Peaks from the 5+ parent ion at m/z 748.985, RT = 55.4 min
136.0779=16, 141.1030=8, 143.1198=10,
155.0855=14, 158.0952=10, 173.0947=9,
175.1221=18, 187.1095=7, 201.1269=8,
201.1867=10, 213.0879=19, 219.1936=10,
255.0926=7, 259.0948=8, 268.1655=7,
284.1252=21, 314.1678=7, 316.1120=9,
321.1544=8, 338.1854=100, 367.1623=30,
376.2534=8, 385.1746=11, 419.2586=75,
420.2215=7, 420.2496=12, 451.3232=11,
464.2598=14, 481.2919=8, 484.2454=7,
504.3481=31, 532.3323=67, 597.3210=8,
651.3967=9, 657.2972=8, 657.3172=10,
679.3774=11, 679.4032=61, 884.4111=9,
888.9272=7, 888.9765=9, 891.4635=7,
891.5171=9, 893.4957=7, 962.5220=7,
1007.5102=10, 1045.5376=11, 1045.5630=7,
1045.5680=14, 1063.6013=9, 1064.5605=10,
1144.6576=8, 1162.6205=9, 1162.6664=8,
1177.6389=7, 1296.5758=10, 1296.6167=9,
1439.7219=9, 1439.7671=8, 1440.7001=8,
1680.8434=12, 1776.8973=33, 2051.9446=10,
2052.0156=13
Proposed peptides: {"(+304.21)-NIFPDATVIAEDVSGMPGLGRPVSEGGIGFDYR": 0.90}
Modified residues: an iTRAQ 8-plex tag on the N-terminus | Chemical formula: C159[13C]7H258N43[15N]O52S | Calculated monoisotopic mass: 3739.8823 Da | Matched intensity: 58% | Bonds covered: 12 of 32 | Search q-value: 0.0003
Interpreted peaks:
136.0779=16 (immonium Y), 141.1030=8 (unknown), 143.1198=10 (unknown),
155.0855=14 (unknown), 158.0952=10 (y1-NH3), 173.0947=9 (unknown),
175.1221=18 (y1), 187.1095=7 (unknown), 201.1269=8 (unknown),
201.1867=10 (unknown), 213.0879=19 (int PD), 219.1936=10 (unknown),
255.0926=7 (unknown), 259.0948=8 (unknown), 268.1655=7 (int PGL),
284.1252=21 (int PDA), 314.1678=7 (int IAE), 316.1120=9 (int AED),
321.1544=8 (y2-NH3), 338.1854=100 (y2), 367.1623=30 (unknown),
376.2534=8 (unknown), 385.1746=11 (unknown), 419.2586=75 (b1),
420.2215=7 (unknown), 420.2496=12 (unknown), 451.3232=11 (unknown),
464.2598=14 (unknown), 481.2919=8 (unknown), 484.2454=7 (unknown),
504.3481=31 (a2), 532.3323=67 (b2), 597.3210=8 (int PDATVI),
651.3967=9 (unknown), 657.2972=8 (y5), 657.3172=10 (unknown),
679.3774=11 (unknown), 679.4032=61 (b3), 884.4111=9 (y8),
888.9272=7 (unknown), 888.9765=9 (unknown), 891.4635=7 (unknown),
891.5171=9 (unknown), 893.4957=7 (unknown), 962.5220=7 (b6),
1007.5102=10 (unknown), 1045.5376=11 (unknown), 1045.5630=7 (b7-H2O),
1045.5680=14 (unknown), 1063.6013=9 (unknown), 1064.5605=10 (unknown),
1144.6576=8 (unknown), 1162.6205=9 (b8), 1162.6664=8 (unknown),
1177.6389=7 (unknown), 1296.5758=10 (unknown), 1296.6167=9 (y12),
1439.7219=9 (unknown), 1439.7671=8 (unknown), 1440.7001=8 (unknown),
1680.8434=12 (unknown), 1776.8973=33 (b14), 2051.9446=10 (unknown),
2052.0156=13 (y20)

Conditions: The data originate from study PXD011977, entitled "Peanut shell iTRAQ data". Source species: Arachis hypogaea. The sample: run type: fraction series; material: shell; extract: high-pH reversed-phase peptide fraction; itraq channels: mixed treatment conditions. Protease: trypsin. Instrument = TripleTOF 5600.